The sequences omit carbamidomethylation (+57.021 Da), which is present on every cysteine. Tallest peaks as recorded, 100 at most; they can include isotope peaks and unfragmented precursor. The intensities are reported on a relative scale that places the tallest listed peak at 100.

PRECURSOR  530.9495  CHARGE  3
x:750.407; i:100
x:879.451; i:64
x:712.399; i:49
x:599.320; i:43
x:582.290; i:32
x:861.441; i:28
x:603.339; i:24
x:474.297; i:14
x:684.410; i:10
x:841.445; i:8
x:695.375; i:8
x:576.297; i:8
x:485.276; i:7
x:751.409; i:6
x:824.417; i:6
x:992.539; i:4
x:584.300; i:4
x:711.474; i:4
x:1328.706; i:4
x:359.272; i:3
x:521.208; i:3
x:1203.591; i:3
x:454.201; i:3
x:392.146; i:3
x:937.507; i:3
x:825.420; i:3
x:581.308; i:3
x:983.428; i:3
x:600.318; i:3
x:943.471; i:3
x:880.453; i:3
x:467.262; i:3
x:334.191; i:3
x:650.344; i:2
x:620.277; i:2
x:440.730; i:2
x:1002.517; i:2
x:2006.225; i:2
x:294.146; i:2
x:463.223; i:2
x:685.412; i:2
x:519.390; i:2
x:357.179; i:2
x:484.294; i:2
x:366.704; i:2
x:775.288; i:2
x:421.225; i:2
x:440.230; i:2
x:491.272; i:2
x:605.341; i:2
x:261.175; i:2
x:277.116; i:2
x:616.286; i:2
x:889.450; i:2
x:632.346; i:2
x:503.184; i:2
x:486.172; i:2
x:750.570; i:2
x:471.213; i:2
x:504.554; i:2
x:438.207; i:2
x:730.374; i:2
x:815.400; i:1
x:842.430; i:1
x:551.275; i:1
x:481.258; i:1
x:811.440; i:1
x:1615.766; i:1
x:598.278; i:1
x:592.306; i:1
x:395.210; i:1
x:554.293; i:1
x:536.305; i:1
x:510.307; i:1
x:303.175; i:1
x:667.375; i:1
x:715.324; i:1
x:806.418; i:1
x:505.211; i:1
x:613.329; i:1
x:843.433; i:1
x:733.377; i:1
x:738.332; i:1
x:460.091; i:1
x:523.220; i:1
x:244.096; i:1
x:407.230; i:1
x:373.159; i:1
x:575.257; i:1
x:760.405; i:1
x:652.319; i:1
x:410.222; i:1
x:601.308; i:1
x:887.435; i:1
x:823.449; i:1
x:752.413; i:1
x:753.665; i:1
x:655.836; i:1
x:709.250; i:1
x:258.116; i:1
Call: KVQENIEFEDVLK (almost certain, 99%)
Modified residues: none
Chemical formula: C71H115N17O24
Precursor error: -2.1 ppm
Intensity explained: 77%
Bond coverage: 7 of 12
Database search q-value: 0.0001
Annotation:
- 244.096: int EN
- 357.179: int VQE
- 359.272: y3
- 366.704: y6-H2O^2+
- 392.146: int FED
- 421.225: b7^2+
- 440.230: y7^2+
- 467.262: b4-H2O
- 474.297: y4
- 485.276: b4
- 581.308: b5-H2O
- 582.290: b5-NH3
- 599.320: b5
- 600.318: b5 13C
- 603.339: y5
- 684.410: a6
- 685.412: a6 13C
- 695.375: b6-NH3
- 712.399: b6
- 733.377: y6-NH3
- 750.407: y6
- 751.409: y6 13C
- 752.413: y6 13C2
- 824.417: b7-NH3
- 825.420: b7-NH3 13C
- 841.445: b7
- 861.441: y7-H2O
- 879.451: y7
- 880.453: y7 13C
- 992.539: y8

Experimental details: This sample is of Phytophthora nicotianae origin. Sample conditions: material: zoospore flagella membrane fraction; time: zoospore stage; medium: V8 liquid medium, then 2% water agar for 7 days, zoospores released in water; extract: membrane-enriched (Mem-PER), SDS-PAGE gel band in-gel tryptic digest. Enzyme: trypsin. Measurements were performed with timsTOF Pro as the instrument.